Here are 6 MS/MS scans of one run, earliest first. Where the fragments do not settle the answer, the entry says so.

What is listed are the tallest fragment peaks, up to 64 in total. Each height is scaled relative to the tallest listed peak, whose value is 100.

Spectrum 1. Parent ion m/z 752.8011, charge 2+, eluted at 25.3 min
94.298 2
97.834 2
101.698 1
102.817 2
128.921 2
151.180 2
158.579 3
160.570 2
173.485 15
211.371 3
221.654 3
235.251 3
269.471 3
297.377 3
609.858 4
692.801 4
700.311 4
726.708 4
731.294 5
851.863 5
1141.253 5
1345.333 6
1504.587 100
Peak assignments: no ion series assigned
Candidate peptides: no confident match

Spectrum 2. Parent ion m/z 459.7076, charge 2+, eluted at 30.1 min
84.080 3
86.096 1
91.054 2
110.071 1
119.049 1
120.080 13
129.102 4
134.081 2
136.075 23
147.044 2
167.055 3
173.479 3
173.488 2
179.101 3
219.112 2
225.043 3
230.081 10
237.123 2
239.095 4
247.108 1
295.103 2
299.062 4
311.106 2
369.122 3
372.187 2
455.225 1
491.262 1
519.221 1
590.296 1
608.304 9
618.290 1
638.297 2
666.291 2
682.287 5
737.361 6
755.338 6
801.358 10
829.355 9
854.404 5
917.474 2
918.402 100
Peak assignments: imm K-NH3 (84.080) | imm F (120.080) | imm Y (136.075) | y2-H2O (219.112) | y2 (237.123) | b2-CH4SO (247.108) | b2 (311.106) | int(GKDA) (372.187) | y6-H2O (590.296) | y6 (608.304) | b6-CH4SO (618.290) | b6 (682.287) | y7 (755.338) | a7 (801.358) | b7 (829.355) | precursor (918.402)
Candidate peptides:
#1 YM[+15.9949]GKDAFA, probability 80%

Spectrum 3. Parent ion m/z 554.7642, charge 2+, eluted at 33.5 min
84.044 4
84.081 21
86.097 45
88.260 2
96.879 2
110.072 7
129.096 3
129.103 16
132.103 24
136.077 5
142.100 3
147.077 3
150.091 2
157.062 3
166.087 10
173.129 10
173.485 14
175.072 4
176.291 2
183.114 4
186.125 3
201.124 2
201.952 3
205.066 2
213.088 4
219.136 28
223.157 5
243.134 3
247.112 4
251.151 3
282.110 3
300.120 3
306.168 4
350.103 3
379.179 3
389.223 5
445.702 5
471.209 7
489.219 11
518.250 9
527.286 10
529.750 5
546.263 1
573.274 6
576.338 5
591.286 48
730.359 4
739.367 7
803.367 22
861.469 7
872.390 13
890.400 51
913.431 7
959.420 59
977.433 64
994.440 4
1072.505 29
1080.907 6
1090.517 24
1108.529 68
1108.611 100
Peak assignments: imm K-NH3 (84.081) | imm L/I (86.097) | y1 (132.103) | int(SS-CO) (147.077) | int(SS-H2O) (157.062) | int(SS) (175.072) | y2-H2O (201.124) | int(DP) (213.088) | y2 (219.136) | int(SDP-H2O) (282.110) | int(SDP) (300.120) | y3 (306.168) | int(M[+15.9949]SD) (350.103) | b3 (389.223) | b8^2 (445.702) | b9^2 (489.219) | y5 (518.250) | b5-CH4SO (527.286) | b5-H2O (573.274) | b5 (591.286) | b7-CH4SO (739.367) | b7 (803.367) | b8-H2O (872.390) | b8 (890.400) | b9-CH4SO (913.431) | b9-H2O (959.420) | b9 (977.433) | precursor (1108.529)
Candidate peptides:
#1 KLM[+15.9949]SDPDSSI, probability 90%

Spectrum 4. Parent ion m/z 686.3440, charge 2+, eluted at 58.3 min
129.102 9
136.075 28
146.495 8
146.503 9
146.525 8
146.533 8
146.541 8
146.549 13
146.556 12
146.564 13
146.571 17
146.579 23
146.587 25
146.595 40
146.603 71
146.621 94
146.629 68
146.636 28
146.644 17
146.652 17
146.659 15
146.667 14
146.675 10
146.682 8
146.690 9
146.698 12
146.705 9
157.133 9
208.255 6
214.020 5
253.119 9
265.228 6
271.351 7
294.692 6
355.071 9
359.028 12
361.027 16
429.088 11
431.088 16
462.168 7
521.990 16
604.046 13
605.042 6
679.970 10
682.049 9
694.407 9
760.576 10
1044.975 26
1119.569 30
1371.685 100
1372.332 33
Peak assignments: no ion series assigned
Candidate peptides: not identified

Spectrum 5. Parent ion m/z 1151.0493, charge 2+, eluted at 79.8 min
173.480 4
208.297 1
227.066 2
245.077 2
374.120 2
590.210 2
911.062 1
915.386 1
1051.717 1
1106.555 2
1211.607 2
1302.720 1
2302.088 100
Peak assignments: no ion series assigned
Candidate peptides: no peptide assigned

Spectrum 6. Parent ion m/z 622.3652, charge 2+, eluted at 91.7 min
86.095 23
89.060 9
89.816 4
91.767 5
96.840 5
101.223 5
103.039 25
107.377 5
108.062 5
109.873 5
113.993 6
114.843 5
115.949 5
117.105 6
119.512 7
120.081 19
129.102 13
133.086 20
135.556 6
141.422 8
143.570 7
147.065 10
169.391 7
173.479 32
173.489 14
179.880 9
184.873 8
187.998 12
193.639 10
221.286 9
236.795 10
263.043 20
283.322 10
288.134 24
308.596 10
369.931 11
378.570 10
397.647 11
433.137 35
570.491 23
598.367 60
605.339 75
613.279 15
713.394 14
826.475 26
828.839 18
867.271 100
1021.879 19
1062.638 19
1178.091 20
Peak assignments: no ion series assigned
Candidate peptides: none found

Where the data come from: This sample is of Homo sapiens origin. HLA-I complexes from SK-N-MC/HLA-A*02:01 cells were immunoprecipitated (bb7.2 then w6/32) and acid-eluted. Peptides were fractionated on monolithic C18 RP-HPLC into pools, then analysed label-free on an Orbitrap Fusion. The sample: run type: fraction series; strain: SK-N-MC expressing HLA-A*02:01; material: cells; health: Ewing sarcoma; treatment: untreated; extract: HLA class I peptides (bb7.2 immunoprecipitation); fraction: 5. Measurement was carried out with no protease digestion. The measurements were made on Orbitrap Fusion.